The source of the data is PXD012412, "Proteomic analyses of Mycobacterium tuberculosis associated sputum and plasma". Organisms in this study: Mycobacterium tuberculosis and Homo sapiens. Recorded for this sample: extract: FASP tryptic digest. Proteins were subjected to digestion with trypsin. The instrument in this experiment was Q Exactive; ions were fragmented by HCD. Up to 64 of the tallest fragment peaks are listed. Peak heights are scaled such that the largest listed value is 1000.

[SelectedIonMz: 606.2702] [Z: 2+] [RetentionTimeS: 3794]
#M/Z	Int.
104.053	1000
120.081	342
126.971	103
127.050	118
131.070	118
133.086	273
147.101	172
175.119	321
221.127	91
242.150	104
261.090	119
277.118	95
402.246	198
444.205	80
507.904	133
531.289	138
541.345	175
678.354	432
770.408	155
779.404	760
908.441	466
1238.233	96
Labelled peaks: y_1+ +R at 175.12, y_3+ +NI at 402.25, y_4+ +E at 531.29, y_5+ +F at 678.35, y_6+ +T at 779.40, y_7+ +E at 908.44, internal ME at 261.09, internal FE at 277.12, Imm-M at 104.05, Imm-F at 120.08
Hits:
1. GDMETFENIR (prob. 0.99)
From protein: Mucin-5B (MUC5B, Q9HC84) | Protein positions: 1806-1815 | Termini: one end was not made by the enzyme | Order not fixed by the main ion series: G1-M3, N8-I9